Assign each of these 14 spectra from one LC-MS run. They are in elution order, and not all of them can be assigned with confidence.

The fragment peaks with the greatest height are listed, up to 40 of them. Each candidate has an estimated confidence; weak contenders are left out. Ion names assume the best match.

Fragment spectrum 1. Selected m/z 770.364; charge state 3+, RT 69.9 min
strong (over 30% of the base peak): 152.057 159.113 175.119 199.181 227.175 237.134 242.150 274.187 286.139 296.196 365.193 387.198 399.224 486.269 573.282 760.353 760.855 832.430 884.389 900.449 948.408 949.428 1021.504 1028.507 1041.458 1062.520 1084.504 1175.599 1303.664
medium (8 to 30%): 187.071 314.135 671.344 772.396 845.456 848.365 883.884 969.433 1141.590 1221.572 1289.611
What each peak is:
175.119  y1
387.198  y3
1221.572  y11
848.365  y15^2
883.884  y16^2
948.408  y17^2
1041.458  y19^2
227.175  b2
296.196  b3-18
199.181  a2
884.389  y16^2 13C
Best hit: LLSVEAAC[Carbamidomethyl]NEHPSFSAAHPDR with an M+1 precursor
Conf.: high

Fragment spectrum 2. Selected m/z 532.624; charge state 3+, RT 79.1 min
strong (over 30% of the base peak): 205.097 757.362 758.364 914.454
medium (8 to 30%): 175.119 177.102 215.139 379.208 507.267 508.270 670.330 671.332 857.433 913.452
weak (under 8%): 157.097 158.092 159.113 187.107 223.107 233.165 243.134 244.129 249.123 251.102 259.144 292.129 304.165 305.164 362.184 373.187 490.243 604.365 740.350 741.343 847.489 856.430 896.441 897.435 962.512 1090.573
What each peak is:
604.365  y5
847.489  y8
962.512  y9
1090.573  y11
243.134  b2
508.270  y10-18^2
215.139  a2
Best hit: IEFIGADGSVSELKK with an M+3 precursor
Conf.: moderate

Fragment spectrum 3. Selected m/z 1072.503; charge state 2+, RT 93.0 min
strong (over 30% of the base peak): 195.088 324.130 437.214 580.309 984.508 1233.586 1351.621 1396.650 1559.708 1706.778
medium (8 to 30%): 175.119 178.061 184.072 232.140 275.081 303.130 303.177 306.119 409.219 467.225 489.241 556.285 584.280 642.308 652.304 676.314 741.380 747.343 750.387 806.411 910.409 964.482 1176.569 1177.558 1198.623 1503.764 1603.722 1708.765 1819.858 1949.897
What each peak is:
175.119  y1
232.140  y2
489.241  y4
652.304  y5
964.482  y8
1176.569  y10
1233.586  y11
1396.650  y12
1559.708  y13
1706.778  y14
1819.858  y15
195.088  b2
324.130  b3
437.214  b4
584.280  b5
747.343  b6
910.409  b7
306.119  b3-18
409.219  a4
556.285  a5
Best hit: GHELFYYGPDQLAYQEGR with an M+1 precursor
Conf.: very high

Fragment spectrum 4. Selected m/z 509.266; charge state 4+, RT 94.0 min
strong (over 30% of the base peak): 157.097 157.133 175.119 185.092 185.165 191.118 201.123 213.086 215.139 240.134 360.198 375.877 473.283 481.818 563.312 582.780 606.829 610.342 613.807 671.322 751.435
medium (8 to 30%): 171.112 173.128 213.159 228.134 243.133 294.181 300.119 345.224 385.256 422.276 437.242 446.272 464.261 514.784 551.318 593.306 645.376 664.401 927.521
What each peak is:
294.181  y2
422.276  y3
551.318  y4
664.401  y5
751.435  y6
243.133  b2
215.139  a2
Best hit: IEGDAHLVSPDFSLEKFK with an M+2 precursor
Conf.: high

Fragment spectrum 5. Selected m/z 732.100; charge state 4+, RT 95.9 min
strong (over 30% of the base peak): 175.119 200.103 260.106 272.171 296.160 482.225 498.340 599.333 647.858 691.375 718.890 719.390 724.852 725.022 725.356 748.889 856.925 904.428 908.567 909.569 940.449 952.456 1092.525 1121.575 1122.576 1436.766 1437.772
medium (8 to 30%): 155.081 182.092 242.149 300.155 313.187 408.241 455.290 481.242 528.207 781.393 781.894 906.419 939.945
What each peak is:
175.119  y1
408.241  y6^2
599.333  y10^2
647.858  y11^2
691.375  y12^2
748.889  y13^2
856.925  y15^2
952.456  b9
Best hit: AALFGHEPEMESEDSPPGLDERLIER with an M+1 precursor
Conf.: high

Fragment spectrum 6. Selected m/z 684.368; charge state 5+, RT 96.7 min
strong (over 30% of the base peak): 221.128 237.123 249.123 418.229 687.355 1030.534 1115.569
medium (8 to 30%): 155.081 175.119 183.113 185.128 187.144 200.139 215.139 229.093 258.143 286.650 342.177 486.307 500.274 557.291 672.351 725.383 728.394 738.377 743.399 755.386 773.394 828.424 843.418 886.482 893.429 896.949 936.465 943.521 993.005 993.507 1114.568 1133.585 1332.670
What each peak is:
728.394  y7
843.418  y8
828.424  y16^2
896.949  y17^2
1030.534  y20^2
687.355  y20^3
258.143  y2-17
557.291  y5-17
286.650  b6-18^2
672.351  b7-17
773.394  b8-17
886.482  b9-17
500.274  b10-18^2
1114.568  b11-17
200.139  a2
342.177  int. INN
1115.569  b11-17 13C
Best hit: QVAPHGVTINNLLPGIHATDRANALDGPVAEQK with an M+1 precursor
Conf.: low

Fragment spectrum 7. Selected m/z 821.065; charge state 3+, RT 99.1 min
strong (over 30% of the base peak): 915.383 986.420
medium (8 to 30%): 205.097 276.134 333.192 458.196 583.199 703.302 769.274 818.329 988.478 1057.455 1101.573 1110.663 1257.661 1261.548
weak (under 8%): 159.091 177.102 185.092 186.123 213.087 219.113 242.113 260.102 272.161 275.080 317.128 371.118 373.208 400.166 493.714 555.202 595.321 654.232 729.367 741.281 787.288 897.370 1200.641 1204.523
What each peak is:
333.192  y2
703.302  y6
818.329  y7
915.383  y8
458.196  y8^2
986.420  y9
493.714  y9^2
1057.455  y10
1204.523  y11
1261.548  y12
186.123  b2
729.367  b7
988.478  b10
1101.573  b11
1200.641  b12
1257.661  b13
897.370  y8-18
177.102  int. GF-28
185.092  int. PD-28
205.097  int. GF
213.087  int. PD
219.113  int. FA
272.161  int. TGL
275.080  int. NC[Carbamidomethyl]
276.134  int. GFA
317.128  int. C[Carbamidomethyl]GV
371.118  int. SN[Ammonia-loss]GE
373.208  int. TTGL
583.199  int. PDSN[Ammonia-loss]GE
159.091  imm. W
Best hit: GKLNC[Carbamidomethyl]GVTTGLVGFAAPDSN[Ammonia-loss]GEWK
Conf.: moderate

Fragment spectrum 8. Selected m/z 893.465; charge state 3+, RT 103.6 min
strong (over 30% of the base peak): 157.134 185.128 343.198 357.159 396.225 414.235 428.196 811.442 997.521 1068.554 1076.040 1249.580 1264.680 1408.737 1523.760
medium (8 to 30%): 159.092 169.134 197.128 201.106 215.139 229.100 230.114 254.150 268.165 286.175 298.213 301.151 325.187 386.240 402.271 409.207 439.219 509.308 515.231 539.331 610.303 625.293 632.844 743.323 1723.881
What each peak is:
402.271  y4
539.331  y5
811.442  y8
997.521  y9
1068.554  y10
1264.680  y12
632.844  y12^2
1408.737  y14
1523.760  y15
1723.881  y17
1076.040  y21^2
185.128  b2
298.213  b3
509.308  b6-18
157.134  a2
169.134  int. PV-28
197.128  int. PV
201.106  int. PM-28
215.139  int. LT
229.100  int. PM
230.114  int. TGA
268.165  int. PVA
286.175  int. ALT
343.198  int. ALTG
357.159  int. PMQ
428.196  int. APMQ
515.231  int. PMQAS
159.092  imm. W
Best hit: IALTGAPMQASIDGSPVAWNASHALAK with an M+1 precursor
Conf.: high

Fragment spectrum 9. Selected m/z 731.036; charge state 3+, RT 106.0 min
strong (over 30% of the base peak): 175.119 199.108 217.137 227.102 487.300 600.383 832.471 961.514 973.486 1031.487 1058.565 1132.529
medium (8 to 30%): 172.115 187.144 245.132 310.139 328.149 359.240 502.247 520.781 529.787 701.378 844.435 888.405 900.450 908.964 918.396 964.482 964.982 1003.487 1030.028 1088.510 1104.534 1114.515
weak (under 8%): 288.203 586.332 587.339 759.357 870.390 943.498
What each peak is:
175.119  y1
288.203  y2
359.240  y3
487.300  y4
600.383  y5
832.471  y7
961.514  y8
1058.565  y9
529.787  y9^2
844.435  y15^2
908.964  y16^2
973.486  y17^2
1030.028  y18^2
245.132  b2
918.396  b8
1031.487  b9
1132.529  b10
943.498  y8-18
520.781  y9-18^2
900.450  y16-17^2
964.482  y17-18^2
1114.515  b10-18
217.137  a2
1003.487  a9
1104.534  a10
199.108  int. TP
227.102  int. PE
310.139  int. TPE-18
328.149  int. TPE
964.982  y17-18^2 13C
Best hit: MLEESRDGLTPETMIQAIR with an M+1 precursor
Conf.: very high

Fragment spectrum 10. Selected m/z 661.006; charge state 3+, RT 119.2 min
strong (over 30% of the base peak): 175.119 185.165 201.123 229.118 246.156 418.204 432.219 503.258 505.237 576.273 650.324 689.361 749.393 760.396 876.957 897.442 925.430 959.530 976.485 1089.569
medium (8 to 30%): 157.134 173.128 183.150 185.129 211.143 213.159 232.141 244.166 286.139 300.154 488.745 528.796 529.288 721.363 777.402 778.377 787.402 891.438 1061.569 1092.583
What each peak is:
175.119  y1
232.141  y2
418.204  y4
505.237  y5
576.273  y6
760.396  y8
891.438  y9
976.485  b9
488.745  b9^2
1089.569  b10
1061.569  a10
300.154  int. EGL
Best hit: RGYQALTEGLMALASGEGR with an M+1 precursor
Conf.: very high

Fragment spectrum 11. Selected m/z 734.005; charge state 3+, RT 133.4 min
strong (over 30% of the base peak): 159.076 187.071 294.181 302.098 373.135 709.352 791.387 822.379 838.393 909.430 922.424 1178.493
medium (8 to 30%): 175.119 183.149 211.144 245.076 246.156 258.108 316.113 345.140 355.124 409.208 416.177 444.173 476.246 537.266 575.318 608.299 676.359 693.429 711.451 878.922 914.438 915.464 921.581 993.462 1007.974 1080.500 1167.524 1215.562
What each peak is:
294.181  y2
409.208  y3
537.266  y4
608.299  y5
709.352  y6
838.393  y7
909.430  y8
822.379  y15^2
878.922  y16^2
914.438  y17^2
187.071  b2
302.098  b3
373.135  b4
444.173  b5
1178.493  b12
355.124  b4-18
159.076  a2
345.140  a4
416.177  a5
258.108  int. DAA
Best hit: ADDAAIDEALGNLAETAQDFK with a sodium ion in place of a proton (+21.982 Da); the site is not settled
Conf.: high

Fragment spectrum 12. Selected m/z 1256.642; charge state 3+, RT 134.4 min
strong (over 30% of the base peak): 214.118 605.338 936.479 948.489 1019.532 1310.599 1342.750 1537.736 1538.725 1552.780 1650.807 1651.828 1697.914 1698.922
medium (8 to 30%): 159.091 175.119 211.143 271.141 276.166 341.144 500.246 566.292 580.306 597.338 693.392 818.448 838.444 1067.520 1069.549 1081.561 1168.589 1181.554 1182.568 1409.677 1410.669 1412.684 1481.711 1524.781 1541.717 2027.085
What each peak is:
566.292  y4
948.489  y7
1019.532  y8
1342.750  y11
500.246  b4
838.444  b8
1081.561  b11
1168.589  b12
1552.780  b15
1524.781  a15
341.144  int. PEN
159.091  imm. W
Best hit: ERDVPAAVAATSPTWPENYNAAIPLIAPWVYQQK with an M+1 precursor
Conf.: very low
Other contenders: ERDVPAAVAATSPTWPENYN[Deamidated]AAIPLIAPWVYQQK (very low); ERDVPAAVAATSPTWPEN[Deamidated]YNAAIPLIAPWVYQQK (very low)
Deamidation and a 13C precursor both add about 1 Da.

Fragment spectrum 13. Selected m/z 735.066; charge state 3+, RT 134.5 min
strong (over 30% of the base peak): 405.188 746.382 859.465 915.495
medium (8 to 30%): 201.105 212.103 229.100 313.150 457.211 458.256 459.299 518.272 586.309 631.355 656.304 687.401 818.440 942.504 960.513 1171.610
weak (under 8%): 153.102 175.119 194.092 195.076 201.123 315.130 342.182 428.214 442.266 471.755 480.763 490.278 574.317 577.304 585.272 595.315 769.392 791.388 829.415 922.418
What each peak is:
574.317  y5
687.401  y6
818.440  y7
915.495  y8
458.256  y8^2
405.188  b4
518.272  b5
631.355  b6
746.382  b7
859.465  b8
960.513  b9
480.763  b9^2
595.315  b11^2
442.266  y4-17
194.092  b4-18^2
942.504  b9-18
471.755  b9-18^2
1171.610  b11-18
586.309  b11-18^2
490.278  a5
201.105  int. PM-28
201.123  int. TV
229.100  int. PM
315.130  int. DQA
342.182  int. PML
428.214  int. LDQA
457.211  int. PMLD
585.272  int. PMLDQ
656.304  int. PMLDQA
Best hit: N[Ammonia-loss]GIHILDLTQTVPMLDQALK
Conf.: moderate

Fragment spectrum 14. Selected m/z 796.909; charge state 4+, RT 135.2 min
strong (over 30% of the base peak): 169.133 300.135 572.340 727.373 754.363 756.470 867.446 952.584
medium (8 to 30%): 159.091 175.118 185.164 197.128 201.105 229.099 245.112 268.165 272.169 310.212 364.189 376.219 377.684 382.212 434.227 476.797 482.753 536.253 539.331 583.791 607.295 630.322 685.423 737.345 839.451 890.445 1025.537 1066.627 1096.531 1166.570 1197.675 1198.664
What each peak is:
376.219  y3
572.340  y5
685.423  y6
952.584  y9
476.797  y9^2
1066.627  y10
1197.675  y11
536.253  b5
607.295  b6
754.363  b7
377.684  b7^2
867.446  b8
434.227  b8^2
482.753  b9^2
1166.570  b11
583.791  b11^2
737.345  b7-17
839.451  a8
169.133  int. PV-28
197.128  int. PV
201.105  int. PM-28
229.099  int. PM
268.165  int. PVA
310.212  int. LPV
382.212  int. NPVA
Best hit: HGINNAFLPMAMGAGMTSAIMNPVALPVTQK with an M+2 precursor
Conf.: high

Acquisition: The study covers Alteromonas macleodii and Ruegeria pomeroyi DSS-3. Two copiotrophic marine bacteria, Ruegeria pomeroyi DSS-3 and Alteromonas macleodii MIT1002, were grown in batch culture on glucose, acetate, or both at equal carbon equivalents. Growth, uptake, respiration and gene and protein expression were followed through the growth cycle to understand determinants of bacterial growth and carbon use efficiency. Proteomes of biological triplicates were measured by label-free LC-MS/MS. Protease for the digest: trypsin. Instrument = Orbitrap Fusion.